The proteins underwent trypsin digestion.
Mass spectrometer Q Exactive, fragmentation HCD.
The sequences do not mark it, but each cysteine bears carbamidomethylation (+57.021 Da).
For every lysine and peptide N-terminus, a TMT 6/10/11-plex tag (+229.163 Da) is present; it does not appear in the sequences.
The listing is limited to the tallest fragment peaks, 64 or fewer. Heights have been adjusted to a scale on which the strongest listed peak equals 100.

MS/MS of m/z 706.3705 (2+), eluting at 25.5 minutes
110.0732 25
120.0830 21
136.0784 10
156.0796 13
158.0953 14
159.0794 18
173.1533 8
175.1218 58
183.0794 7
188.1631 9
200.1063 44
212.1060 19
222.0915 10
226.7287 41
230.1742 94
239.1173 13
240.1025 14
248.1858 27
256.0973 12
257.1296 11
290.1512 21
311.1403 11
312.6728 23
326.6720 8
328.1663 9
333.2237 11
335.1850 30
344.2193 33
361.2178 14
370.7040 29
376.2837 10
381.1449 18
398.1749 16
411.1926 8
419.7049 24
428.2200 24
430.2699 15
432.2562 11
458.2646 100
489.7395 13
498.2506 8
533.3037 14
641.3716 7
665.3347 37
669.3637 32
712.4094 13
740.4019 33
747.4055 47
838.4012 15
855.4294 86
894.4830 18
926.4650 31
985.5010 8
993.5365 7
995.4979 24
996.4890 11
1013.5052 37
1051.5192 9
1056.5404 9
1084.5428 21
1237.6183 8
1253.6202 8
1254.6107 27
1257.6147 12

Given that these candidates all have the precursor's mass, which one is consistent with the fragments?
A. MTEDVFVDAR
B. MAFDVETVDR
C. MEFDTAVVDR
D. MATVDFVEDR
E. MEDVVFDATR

Candidate D. Matched b and y ions by option: 4 for A, 6 for B, 5 for C, 11 for D and 4 for E.

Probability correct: 99%
Fragment annotation:
230.17 → whole tag
175.12 → y(1)
747.41 → b(5)
665.33 → y(5)
120.08 → imm. F
290.15 → y(2)
894.48 → b(6)
361.22 → b(1)
158.10 → y(1)-NH3
533.30 → b(3)
432.26 → b(2)
333.22 → a(1)
1051.52 → y(9)
1237.62 → b(9)
993.54 → b(7)